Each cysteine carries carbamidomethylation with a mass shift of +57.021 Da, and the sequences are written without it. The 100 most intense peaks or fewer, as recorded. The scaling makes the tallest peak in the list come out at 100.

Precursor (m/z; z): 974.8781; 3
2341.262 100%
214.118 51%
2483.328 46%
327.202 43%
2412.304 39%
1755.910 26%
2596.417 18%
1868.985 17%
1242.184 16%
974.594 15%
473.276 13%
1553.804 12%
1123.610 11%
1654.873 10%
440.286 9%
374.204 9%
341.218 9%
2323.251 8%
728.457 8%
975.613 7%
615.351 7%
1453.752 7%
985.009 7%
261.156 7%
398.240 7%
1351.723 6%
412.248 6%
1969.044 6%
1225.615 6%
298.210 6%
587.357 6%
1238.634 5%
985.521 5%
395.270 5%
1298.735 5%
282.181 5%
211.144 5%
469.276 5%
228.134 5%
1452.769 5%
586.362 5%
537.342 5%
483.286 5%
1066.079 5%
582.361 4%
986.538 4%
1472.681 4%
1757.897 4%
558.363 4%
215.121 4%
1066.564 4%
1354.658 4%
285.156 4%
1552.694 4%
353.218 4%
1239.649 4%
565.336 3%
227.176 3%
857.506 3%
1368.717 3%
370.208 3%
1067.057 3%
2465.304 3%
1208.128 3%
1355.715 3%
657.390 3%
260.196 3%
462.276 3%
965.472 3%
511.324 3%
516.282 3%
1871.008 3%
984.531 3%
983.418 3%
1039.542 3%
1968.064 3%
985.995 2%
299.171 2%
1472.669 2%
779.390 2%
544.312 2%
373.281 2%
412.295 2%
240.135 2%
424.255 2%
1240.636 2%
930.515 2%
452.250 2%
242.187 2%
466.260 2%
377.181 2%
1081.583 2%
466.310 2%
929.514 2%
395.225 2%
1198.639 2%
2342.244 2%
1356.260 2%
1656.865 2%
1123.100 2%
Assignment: VNLIAAPLYVITTTTLDHEEGLNALIK [99%]
Molecular formula: C133H220N32O41; Share of listed intensity explained: 71%; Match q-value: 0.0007; Protein: Eukaryotic translation initiation factor 2 subunit 1 (NEMVEDRAFT_v1g185797, A7S534); Residues: 224-250; Order not shown by the fragments: V1-N2, P7-Y9, H18-E19, G21-L22, N23-A24, I26-K27
Annotated peaks: 211.144 (internal PL), 214.118 (b2), 215.121 (b2 13C), 227.176 (internal LI), 228.134 (internal NL), 240.135 (internal AAP), 242.187 (y2-18), 260.196 (y2), 282.181 (internal APL), 285.156 (internal GLN), 298.210 (internal LIA), 299.171 (internal LNA), 327.202 (b3), 341.218 (internal NLI), 353.218 (internal IAAP), 373.281 (y3), 374.204 (internal PLY), 440.286 (b4), 473.276 (internal PLYV), 511.324 (b5), 558.363 (y5), 565.336 (b6-17), 582.361 (b6), 586.362 (internal PLYVI), 728.457 (y7), 857.506 (y8), 984.531 (y18^2+), 1123.610 (y10), 1238.634 (y11), 1242.184 (y23^2+), 1351.723 (y12), 1452.769 (y13), 1553.804 (y14), 1654.873 (y15), 1755.910 (y16), 1868.985 (y17), 1968.064 (y18), 2323.251 (y21-18), 2341.262 (y21), 2412.304 (y22), 2465.304 (y23-18), 2483.328 (y23), 2596.417 (y24)

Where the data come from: The sample material stems from Nematostella vectensis. The proteins underwent trypsin digestion. The mass spectrometer used for acquisition was Q Exactive. These are deconvoluted peaks, so an ion of higher charge, the precursor included, can appear at its 1+ m/z.